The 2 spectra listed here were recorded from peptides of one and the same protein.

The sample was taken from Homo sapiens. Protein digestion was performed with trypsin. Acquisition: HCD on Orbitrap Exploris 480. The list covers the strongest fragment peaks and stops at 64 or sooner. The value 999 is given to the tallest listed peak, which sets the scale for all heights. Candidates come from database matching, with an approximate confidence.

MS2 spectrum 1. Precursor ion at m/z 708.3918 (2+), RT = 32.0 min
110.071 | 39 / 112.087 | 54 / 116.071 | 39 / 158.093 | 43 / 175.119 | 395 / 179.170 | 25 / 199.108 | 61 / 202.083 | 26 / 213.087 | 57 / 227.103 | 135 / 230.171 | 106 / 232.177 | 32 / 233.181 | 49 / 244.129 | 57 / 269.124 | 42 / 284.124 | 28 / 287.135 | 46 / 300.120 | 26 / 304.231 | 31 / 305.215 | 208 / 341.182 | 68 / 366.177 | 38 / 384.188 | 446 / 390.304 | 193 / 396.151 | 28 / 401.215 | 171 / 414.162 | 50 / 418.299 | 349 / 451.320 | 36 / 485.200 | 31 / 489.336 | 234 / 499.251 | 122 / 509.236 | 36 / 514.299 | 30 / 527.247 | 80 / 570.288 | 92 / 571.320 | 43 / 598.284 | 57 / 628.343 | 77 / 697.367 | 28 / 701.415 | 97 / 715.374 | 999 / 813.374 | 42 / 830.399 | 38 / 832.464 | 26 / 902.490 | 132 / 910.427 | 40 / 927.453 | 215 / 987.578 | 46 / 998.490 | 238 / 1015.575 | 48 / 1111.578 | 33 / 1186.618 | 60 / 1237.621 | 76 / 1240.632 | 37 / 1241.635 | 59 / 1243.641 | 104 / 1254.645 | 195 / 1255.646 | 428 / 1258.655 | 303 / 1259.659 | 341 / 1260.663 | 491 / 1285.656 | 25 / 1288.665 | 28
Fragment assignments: 112.087 is immonium R-NH3; 158.093 is y1-NH3; 175.119 is y1; 199.108 is int PE-CO; 202.083 is int SGG; 213.087 is int PD; 227.103 is int PE; 284.124 is int APD; 287.135 is y2-NH3; 300.120 is int PDS; 305.215 is cleaved tag; 384.188 is y3-NH3; 390.304 is a1; 401.215 is y3; 414.162 is int PDSGG; 418.299 is b1; 489.336 is b2; 514.299 is y4; 527.247 is int PDSGGL; 571.320 is y5; 628.343 is y6; 697.367 is y7-H2O; 701.415 is b4; 715.374 is y7; 813.374 is y8-NH3; 830.399 is y8; 902.490 is b7; 910.427 is y9-NH3; 927.453 is y9; 987.578 is a8; 998.490 is y10; 1015.575 is b8
Peptide: (+304.21)-IAPDSGGLPER (almost certain)

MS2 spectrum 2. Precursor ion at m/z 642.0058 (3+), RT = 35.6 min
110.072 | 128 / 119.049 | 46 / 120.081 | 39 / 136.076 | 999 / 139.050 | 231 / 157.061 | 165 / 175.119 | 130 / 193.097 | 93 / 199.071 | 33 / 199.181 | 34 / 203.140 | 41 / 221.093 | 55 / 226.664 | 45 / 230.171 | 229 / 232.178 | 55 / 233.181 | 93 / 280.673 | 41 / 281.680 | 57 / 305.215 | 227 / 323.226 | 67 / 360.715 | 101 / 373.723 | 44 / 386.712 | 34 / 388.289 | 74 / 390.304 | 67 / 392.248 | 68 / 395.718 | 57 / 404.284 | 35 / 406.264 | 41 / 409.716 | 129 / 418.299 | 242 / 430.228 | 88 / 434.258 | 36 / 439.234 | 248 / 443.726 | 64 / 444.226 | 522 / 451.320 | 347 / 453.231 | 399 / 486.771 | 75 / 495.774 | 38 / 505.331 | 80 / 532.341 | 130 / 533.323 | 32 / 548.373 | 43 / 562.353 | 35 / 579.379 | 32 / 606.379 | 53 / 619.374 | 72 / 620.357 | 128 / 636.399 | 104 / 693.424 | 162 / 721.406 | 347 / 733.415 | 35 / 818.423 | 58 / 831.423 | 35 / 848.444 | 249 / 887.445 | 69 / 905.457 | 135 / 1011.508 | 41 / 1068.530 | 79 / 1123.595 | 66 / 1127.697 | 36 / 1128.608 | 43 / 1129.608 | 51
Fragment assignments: 136.076 is immonium Y; 281.680 is y2-NH3(2+); 305.215 is cleaved tag; 390.304 is a1; 418.299 is b1; 451.320 is y1; 532.341 is b2; 562.353 is y2-NH3; 579.379 is y2; 619.374 is b3; 636.399 is y3; 693.424 is y4; 733.415 is b4; 831.423 is b5-NH3; 848.444 is b5; 1011.508 is b6; 1068.530 is b7
Peptide: (+304.21)-LNSNDYGYGGQK(+304.21) (almost certain)

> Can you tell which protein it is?
Far upstream element-binding protein 1 (FUBP1, Q96AE4).

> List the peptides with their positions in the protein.
LNSNDYGYGGQK (53-64), IAPDSGGLPER (136-146).

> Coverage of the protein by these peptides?
A total of 23 of 644 residues (4%).